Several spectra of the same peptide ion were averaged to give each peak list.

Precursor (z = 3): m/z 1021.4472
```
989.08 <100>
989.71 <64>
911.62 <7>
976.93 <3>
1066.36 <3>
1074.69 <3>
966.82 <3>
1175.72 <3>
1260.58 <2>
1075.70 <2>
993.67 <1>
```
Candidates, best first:
* (+42.01)-MS(+79.97)DHEMYDNIDAGASQTYPVQAGAIKK [doubtful, 30%]
* (+42.01)-MSDHEMYDNIDAGAS(+79.97)QTYPVQAGAIKK [doubtful, 20%]
* (+42.01)-MSDHEMY(+79.97)DNIDAGASQTYPVQAGAIKK [doubtful, 10%]
* none of these [tentative, 40%]
Localization is not certain.
Assignments for the first candidate: 911.62 y9; 966.82 y19^2; 989.08 prec-H3PO4^3; 1074.69 y10; 1075.70 y10 M+1; 1175.72 y11; 1260.58 b10-H3PO4

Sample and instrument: Organism of origin: Plasmodium falciparum. Fragment ions were generated by CID. Fragments were measured at unit resolution, so match them within 0.5 m/z.